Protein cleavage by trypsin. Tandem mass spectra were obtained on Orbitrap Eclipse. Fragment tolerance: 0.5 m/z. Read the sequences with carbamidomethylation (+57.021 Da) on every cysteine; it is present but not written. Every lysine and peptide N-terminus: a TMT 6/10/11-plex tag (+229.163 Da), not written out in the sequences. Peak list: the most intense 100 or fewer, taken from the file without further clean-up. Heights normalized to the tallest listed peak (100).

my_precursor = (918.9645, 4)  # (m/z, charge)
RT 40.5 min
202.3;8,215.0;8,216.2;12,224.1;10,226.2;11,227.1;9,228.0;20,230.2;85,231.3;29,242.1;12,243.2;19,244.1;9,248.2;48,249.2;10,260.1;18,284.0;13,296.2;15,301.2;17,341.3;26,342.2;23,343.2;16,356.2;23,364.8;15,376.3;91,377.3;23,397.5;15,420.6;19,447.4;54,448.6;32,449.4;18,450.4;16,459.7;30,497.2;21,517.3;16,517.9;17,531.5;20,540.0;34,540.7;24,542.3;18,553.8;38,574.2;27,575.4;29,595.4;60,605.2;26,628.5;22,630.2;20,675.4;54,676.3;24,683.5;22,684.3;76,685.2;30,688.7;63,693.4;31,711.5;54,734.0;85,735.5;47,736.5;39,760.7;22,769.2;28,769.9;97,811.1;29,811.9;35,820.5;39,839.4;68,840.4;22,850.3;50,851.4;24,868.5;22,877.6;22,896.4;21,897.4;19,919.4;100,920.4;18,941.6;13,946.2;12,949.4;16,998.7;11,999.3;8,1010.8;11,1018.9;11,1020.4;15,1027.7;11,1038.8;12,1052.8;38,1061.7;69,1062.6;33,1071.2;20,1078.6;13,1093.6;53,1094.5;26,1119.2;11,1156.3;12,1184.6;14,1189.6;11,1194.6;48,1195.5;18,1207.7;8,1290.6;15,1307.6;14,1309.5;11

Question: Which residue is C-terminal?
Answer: Lysine, i.e. K.

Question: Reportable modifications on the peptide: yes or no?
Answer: No modifications to list.

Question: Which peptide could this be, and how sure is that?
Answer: GTEGHQGPLTCVATNQDGSLILTGSVDCQAK
Probability: 99%

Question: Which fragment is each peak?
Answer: 376.3: y1 | 447.4: y2 | 575.4: y3 | 735.5: y4 | 850.3: y5 | 1093.6: y8 | 1194.6: y9 | 517.3: b3 | 574.2: b4 | 711.5: b5 | 356.2: b5^2 | 839.4: b6 | 896.4: b7 | 553.8: b9^2 | 1207.7: b10 | 684.3: b11^2 | 734.0: b12^2 | 998.7: b17^2 | 693.4: b5-H2O | 1061.7: b19-H2O^2 | 811.1: y13^2 or b14-H2O^2 | 1290.6: b23^2 or y10-NH3 | 377.3: y1 13C | 840.4: b6 13C | 851.4: y5 13C | 1094.5: y8 13C | 1195.5: y9 13C

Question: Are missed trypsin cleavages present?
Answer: None were missed.

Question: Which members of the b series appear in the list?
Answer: b3, b4, b5, b6, b7, b9, b10, b11, b12 and b17.

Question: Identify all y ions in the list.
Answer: y1, y2, y3, y4, y5, y8 and y9.